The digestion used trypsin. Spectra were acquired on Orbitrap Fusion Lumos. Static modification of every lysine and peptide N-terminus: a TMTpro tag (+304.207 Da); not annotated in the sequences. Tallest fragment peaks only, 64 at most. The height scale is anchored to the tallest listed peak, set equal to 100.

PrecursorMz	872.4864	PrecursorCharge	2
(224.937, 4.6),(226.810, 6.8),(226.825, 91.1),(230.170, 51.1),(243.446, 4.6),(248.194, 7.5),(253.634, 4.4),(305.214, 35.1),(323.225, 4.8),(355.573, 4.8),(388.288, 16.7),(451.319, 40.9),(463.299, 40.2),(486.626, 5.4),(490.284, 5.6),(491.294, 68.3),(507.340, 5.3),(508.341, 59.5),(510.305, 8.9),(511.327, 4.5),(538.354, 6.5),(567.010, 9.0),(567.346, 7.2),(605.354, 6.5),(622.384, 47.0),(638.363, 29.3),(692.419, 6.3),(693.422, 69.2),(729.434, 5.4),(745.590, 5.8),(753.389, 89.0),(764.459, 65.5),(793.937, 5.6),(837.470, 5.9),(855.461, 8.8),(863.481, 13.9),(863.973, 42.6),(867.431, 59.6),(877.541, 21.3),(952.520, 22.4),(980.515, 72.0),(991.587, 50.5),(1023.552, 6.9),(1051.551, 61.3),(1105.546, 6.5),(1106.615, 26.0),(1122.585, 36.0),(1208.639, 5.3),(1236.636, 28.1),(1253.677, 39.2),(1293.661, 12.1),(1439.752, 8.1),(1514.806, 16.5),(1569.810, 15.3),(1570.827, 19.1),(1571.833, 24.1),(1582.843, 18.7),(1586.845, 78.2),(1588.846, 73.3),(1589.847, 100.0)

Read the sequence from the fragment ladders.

A neutral mass of 1742.958 Da follows from the precursor at m/z 872.4864 with charge 2+.

y series from the C-terminal end, starting value H2O + H+ (19.018):
y1 451.319: +432.301 = K(+304.21)
y2 508.341: +57.022 = G
y3 622.384: +114.043 = N
y4 693.422: +71.038 = A
y5 764.459: +71.037 = A
y6 877.541: +113.082 = L/I
y7 991.587: +114.046 = N
y8 1106.615: +115.028 = D
y9 1253.677: +147.062 = F
Subtracting the last y ion from MH+: 490.29 = W with the terminal +304.21

With a proton (1.007) as the starting point, the b ladder from the N-terminus reads:
b1 491.294: +490.287 = W with the terminal +304.21
b2 638.363: +147.069 = F
b3 753.389: +115.026 = D
b4 867.431: +114.042 = N
b5 980.515: +113.084 = L/I
b6 1051.551: +71.036 = A
b7 1122.585: +71.034 = A
b8 1236.636: +114.051 = N
b9 1293.661: +57.025 = G
Last b ion to whole peptide (MH+, less water): 432.29 = K(+304.21)

The spectrum is assigned to WFDNLAANGK, calculated mass 1742.960 Da. The mass differences alone cannot distinguish L from I.

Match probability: 99%
Annotated peaks: 305.21 whole tag | 451.32 y1 | 463.30 a1 | 491.29 b1 | 508.34 y2 | 605.35 y3-NH3 | 622.38 y3 | 638.36 b2 | 693.42 y4 | 753.39 b3 | 764.46 y5 | 863.48 p-H2O^2 | 863.97 p-NH3^2 | 867.43 b4 | 877.54 y6 | 952.52 a5 | 980.52 b5 | 991.59 y7 | 1023.55 a6 | 1051.55 b6 | 1106.62 y8 | 1122.59 b7 | 1208.64 a8 | 1236.64 b8 | 1253.68 y9 | 1293.66 b9